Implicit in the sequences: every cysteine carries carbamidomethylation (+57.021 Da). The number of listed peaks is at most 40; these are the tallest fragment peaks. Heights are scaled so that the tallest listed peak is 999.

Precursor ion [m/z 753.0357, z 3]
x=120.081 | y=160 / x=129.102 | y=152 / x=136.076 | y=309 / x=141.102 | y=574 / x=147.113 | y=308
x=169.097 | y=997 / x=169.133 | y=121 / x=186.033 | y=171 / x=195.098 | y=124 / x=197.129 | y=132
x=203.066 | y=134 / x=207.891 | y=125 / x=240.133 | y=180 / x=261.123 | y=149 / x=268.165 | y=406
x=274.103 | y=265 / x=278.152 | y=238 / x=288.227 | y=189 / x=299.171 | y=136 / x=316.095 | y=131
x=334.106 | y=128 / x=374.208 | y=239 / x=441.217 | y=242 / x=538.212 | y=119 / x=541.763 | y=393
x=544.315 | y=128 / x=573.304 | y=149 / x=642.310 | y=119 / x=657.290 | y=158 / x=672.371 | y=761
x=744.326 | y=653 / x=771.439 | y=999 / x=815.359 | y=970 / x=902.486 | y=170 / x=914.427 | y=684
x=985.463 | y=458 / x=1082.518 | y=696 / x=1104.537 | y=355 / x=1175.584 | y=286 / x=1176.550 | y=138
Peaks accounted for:
  147.11 y1+ +K
  278.15 y2+ +M
  441.22 y3+ +Y
  657.29 y5+ +TD
  744.33 y6+ +S
  815.36 y7+ +A
  914.43 y8+ +V
  985.46 y9+ +A
  1082.52 y10+ +P
  541.76 y10++
  197.13 b2+ +VP
  544.32 b5+ +YIA
  672.37 b6+ +Q
  771.44 b7+ +V
  902.49 b8+ +M
  1104.54 b10+ +SD
  1175.58 b11+ +A
  129.10 y1-H2O+
  169.13 a2+
  141.10 int. AP-CO
  169.10 int. AP
  203.07 int. SD
  240.13 int. APA
  261.12 int. PY
  268.17 int. PAV
  274.10 int. SDA
  299.17 int. AQV
  316.10 int. MSD-H2O
  334.11 int. MSD
  374.21 int. PYI
  573.30 int. PYIAQ
  136.08 immonium Y
Putative IDs:
- VPYIAQVMSDAPAVASTDYMK (prob. 99%)
Modifications: none; Precursor mass error: +2.0 ppm; Matched intensity: 91%; Bonds covered: 15 of 20; Measured neutral mass: 2256.085 Da

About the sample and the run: Protease used: trypsin. Spectra were recorded on Q Exactive using HCD fragmentation.